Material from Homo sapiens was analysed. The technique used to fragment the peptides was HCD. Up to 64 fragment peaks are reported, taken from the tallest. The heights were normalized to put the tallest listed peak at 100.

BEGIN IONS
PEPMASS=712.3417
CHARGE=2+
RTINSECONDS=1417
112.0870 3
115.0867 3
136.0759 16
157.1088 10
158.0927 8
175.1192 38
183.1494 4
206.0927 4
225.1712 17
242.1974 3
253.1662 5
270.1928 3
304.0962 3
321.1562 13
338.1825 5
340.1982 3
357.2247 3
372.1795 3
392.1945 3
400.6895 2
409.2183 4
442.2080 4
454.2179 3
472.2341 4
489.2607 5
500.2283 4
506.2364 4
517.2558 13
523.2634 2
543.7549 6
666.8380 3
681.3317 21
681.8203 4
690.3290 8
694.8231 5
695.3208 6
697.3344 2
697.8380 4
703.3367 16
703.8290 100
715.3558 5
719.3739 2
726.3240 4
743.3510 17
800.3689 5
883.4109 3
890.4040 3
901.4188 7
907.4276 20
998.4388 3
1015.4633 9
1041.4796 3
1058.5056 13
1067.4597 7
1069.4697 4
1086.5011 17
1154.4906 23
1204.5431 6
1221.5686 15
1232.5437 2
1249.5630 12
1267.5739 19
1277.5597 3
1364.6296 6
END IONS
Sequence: RISC[Carbamidomethyl]PEGTNAYR - 99%
Molecular formula: C58H94N20O20S | Calculated monoisotopic mass: 1422.6674 Da | Precursor mass error: +1.0 ppm
Fragment annotation: y1 at 175.12; y2 at 338.18; y3 at 409.22; y4 at 523.26; y6 at 681.33; y8 at 907.43; y8^2 at 454.22; y9 at 1067.46; y10 at 1154.49; y11 at 1267.57; b2 at 270.19; b3 at 357.22; b4 at 517.26; b6 at 743.35; b6^2 at 372.18; b7 at 800.37; b7^2 at 400.69; b8 at 901.42; b9 at 1015.46; b10 at 1086.50; b10^2 at 543.75; b11 at 1249.56; y1-H2O at 157.11; y1-NH3 at 158.09; y2-NH3 at 321.16; y3-NH3 at 392.19; y4-NH3 at 506.24; y8-NH3 at 890.40; b2-NH3 at 253.17; b3-NH3 at 340.20; b4-NH3 at 500.23; b6-NH3 at 726.32; b8-H2O at 883.41; b8-H2O^2 at 442.21; b9-NH3 at 998.44; b10-NH3 at 1069.47; b11-NH3 at 1232.54; a2 at 242.20; a4 at 489.26; a6 at 715.36; a10 at 1058.51; a11 at 1221.57; p-H2O^2 at 703.34; p-NH3^2 at 703.83; immonium R-NH3 at 112.09; immonium Y at 136.08